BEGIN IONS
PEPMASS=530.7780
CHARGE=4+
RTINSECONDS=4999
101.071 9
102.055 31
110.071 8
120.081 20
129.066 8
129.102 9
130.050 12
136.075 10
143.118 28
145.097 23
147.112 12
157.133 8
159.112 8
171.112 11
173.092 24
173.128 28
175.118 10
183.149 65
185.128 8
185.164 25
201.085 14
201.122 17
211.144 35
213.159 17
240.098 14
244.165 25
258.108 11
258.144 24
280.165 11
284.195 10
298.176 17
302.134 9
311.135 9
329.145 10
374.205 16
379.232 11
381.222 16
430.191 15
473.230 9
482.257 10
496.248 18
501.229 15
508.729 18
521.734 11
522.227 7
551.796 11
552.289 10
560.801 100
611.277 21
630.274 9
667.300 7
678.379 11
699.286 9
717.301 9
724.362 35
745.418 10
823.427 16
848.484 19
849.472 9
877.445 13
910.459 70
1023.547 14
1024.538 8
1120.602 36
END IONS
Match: TAEQAESLGIPLSVLDDHPK
Confidence: very strong, 99%
Modified residues: none; Share of listed intensity explained: 81%; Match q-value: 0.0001; Species: Marchantia polymorpha; Precursor neutral mass: 2119.083 Da
What each peak is: [(147.112, "y1+"), (244.165, "y2+"), (381.222, "y3+"), (496.248, "y4+"), (611.277, "y5+"), (724.362, "y6+"), (823.427, "y7+"), (910.459, "y8+"), (1023.547, "y9+"), (1120.602, "y10+"), (560.801, "y10++"), (374.205, "y10+++"), (173.092, "b2+"), (302.134, "b3+"), (430.191, "b4+"), (501.229, "b5+"), (630.274, "b6+"), (717.301, "b7+"), (129.102, "y1-H2O+"), (551.796, "y10-H2O++"), (552.289, "y10-NH3++"), (699.286, "b7-H2O+"), (145.097, "a2+"), (473.230, "a5+"), (143.118, "LG-CO internal"), (171.112, "LG internal"), (173.128, "SL-CO internal"), (183.149, "IP-CO internal"), (185.164, "VL-CO internal"), (201.085, "AE internal"), (201.122, "SL internal"), (211.144, "IP internal"), (213.159, "VL internal"), (240.098, "EQ-H2O internal"), (258.108, "EQ internal"), (258.144, "SLG internal"), (280.165, "PLS-H2O internal"), (284.195, "LGI internal"), (298.176, "PLS internal"), (311.135, "AEQ-H2O internal"), (329.145, "AEQ internal"), (101.071, "imm(Q)"), (102.055, "imm(E)"), (110.071, "imm(H)")]

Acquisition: Material from Marchantia polymorpha was analysed. Sample conditions: run type: fraction series; material: thallus with rhizoids; pooled conditions: Tak-1, Tak-2, Mpfer-1, Mpmri-1; extract: strong cation exchange fractionation; fraction: SCX fraction 7. The digesting enzyme was trypsin. The mass spectrometer used was Q Exactive Plus, with HCD as the fragmentation method.